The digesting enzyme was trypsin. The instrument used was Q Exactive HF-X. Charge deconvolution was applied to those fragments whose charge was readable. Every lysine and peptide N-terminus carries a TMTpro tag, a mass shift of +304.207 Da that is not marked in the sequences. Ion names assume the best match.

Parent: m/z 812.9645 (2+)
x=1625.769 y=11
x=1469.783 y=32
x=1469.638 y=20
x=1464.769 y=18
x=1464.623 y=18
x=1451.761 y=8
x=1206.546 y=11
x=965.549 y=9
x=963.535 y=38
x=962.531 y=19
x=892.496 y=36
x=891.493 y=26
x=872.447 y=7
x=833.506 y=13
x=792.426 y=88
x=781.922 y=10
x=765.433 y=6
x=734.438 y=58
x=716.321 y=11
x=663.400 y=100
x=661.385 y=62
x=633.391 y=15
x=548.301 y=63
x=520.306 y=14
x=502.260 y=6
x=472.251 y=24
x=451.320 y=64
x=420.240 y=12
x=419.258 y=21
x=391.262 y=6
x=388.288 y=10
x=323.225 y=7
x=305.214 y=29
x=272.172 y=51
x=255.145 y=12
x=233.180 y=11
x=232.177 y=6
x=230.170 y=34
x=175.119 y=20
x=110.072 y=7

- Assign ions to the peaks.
  451.32 -> y1 +K | 663.40 -> y3 +PD | 734.44 -> y4 +A | 833.51 -> y5 +V | 419.26 -> b1 +N | 548.30 -> b2 +E | 661.39 -> b3 +I | 792.43 -> b4 +M | 891.49 -> b5 +V | 962.53 -> b6 +A | 391.26 -> a1 | 520.31 -> a2 | 633.39 -> a3 | 305.21 -> tag ion

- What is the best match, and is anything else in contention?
  NEIMVAPDK, 99%

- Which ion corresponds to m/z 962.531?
  The ion observed at m/z 962.531 is b6. It represents the first 6 residues (NEIMVA), charge 1+.

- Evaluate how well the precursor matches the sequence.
  Referenced to the computed m/z of 812.9648, the error is -0.4 ppm.

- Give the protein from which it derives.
  Dynein light chain roadblock-type 1 (DYNLRB1, Q9NP97), residues 76 to 84.